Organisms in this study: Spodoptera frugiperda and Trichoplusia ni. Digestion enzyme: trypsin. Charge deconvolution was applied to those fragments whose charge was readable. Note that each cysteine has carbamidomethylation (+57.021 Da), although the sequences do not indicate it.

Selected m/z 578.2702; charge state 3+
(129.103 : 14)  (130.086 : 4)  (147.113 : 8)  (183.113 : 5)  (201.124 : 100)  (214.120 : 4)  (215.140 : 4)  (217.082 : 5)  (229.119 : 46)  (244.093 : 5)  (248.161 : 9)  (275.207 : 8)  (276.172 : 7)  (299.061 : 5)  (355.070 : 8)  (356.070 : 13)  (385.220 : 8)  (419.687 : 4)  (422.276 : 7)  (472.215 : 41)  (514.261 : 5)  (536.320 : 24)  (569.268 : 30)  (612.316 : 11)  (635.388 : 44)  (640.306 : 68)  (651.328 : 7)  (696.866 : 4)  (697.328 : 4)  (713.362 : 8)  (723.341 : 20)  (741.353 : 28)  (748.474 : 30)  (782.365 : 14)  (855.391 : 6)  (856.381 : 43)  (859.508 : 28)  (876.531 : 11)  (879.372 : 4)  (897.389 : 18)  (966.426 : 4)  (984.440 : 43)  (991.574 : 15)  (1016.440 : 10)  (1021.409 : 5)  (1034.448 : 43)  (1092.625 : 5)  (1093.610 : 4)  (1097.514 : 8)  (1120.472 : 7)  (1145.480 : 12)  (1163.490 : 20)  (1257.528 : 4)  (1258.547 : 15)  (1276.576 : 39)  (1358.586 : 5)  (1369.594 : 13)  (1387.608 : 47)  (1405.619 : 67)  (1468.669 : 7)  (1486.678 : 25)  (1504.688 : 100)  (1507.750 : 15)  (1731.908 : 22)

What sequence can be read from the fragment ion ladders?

The precursor, m/z 578.2702 with charge state 3+, has neutral mass 1731.789 Da.

Here is the y series, read from the C-terminus and starting from water plus a proton (19.018):
y1 147.113: +128.095 = K
y2 248.161: +101.048 = T
y3 385.220: +137.059 = H
y4 514.261: +129.041 = E
y5 651.328: +137.067 = H
y6 782.365: +131.037 = M
y7 897.389: +115.024 = D
y8 1034.448: +137.059 = H
y9 1163.490: +129.042 = E
y10 1276.576: +113.086 = L/I
y11 1405.619: +129.043 = E
y12 1504.688: +99.069 = V
From the last y ion up to MH+: 228.11 = a gap (could be D + L/I, or E + V, or M + P, in either order)

Putting the steps together: [228.11 Da]VELEHDMHEHTK. This is not a full sequence. L is written for L/I.

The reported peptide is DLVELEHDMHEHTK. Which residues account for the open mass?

- DL: calculated 228.111, observed 228.11
The peptide's calculated mass is 1731.789 Da.

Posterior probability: 99%
Fragment ions: 1504.688 [y12]; 201.124 [a2]; 1405.619 [y11]; 1387.608 [y11-H2O]; 229.119 [b2]; 1034.448 [y8]; 1276.576 [y10]; 1486.678 [y12-H2O]; 1163.490 [y9]; 897.389 [y7]; 782.365 [y6]; 129.103 [y1-H2O]; 1145.480 [y9-H2O]; 1016.440 [y8-H2O]; 248.161 [y2]; 147.113 [y1]; 385.220 [y3]; 651.328 [y5]; 514.261 [y4]; 130.086 [y1-NH3]; 879.372 [y7-H2O]